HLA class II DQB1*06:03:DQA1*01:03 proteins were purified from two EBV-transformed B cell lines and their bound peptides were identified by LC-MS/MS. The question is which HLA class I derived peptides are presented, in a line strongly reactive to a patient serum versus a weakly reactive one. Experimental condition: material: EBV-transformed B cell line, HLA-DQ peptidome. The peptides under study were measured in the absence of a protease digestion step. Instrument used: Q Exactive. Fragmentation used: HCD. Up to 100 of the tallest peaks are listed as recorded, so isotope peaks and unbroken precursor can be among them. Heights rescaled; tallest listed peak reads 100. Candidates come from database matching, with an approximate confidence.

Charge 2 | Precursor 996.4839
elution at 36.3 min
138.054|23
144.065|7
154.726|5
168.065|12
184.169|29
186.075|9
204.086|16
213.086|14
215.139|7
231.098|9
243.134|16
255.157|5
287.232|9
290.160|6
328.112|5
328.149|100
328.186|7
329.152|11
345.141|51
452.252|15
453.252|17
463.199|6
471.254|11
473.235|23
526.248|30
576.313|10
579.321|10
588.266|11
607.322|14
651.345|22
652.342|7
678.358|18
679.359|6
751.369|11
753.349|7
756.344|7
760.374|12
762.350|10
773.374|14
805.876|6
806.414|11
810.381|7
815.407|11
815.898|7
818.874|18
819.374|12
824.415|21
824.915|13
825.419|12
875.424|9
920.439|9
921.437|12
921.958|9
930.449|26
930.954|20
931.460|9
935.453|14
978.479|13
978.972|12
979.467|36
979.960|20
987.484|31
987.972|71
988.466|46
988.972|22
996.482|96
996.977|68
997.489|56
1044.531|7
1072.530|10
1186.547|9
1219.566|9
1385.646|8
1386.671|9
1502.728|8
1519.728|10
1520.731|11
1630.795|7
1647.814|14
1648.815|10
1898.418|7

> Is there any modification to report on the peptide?
No, nothing to report.

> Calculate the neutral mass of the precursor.
M = (m/z − 1.00728) × 2 = 1990.953 Da.

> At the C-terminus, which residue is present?
Asparagine [N].

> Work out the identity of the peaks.
213.086 is int PD | 215.139 is a2 | 243.134 is b2 | 328.112 is y3-NH3 | 345.141 is y3 | 452.252 is b4-H2O | 473.235 is y4 | 579.321 is a5 | 588.266 is y5 | 607.322 is b5 | 678.358 is b6 | 679.359 is b6+i | 751.369 is b13-H2O^2 | 753.349 is y13-NH3^2 | 756.344 is y7-NH3 | 760.374 is b13^2 | 773.374 is y7 | 806.414 is b7 | 815.407 is b14-H2O^2 | 815.898 is b14-NH3^2 | 818.874 is y14^2 | 819.374 is y14^2+i | 824.415 is b14^2 | 824.915 is b14^2+i | 825.419 is b14^2+2i | 875.424 is y15^2 | 920.439 is y8 | 921.437 is b16-H2O^2 | 921.958 is b16-NH3^2 | 930.449 is b16^2 | 930.954 is b16^2+i | 931.460 is b16^2+2i | 935.453 is b8 | 987.484 is precursor-H2O^2 | 987.972 is precursor-NH3^2 | 988.466 is precursor-NH3^2+i | 988.972 is precursor-NH3^2+2i | 996.482 is precursor^2 | 996.977 is precursor^2+i | 1072.530 is b9 | 1186.547 is y10 | 1219.566 is b10 | 1385.646 is y12 | 1386.671 is b12-H2O | 1502.728 is b13-NH3 | 1519.728 is b13 | 1520.731 is b13+i | 1630.795 is b14-NH3 | 1647.814 is b14 | 1648.815 is b14+i

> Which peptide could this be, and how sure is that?
1. ELLNHAQEHFGKDKPDN, probability 99%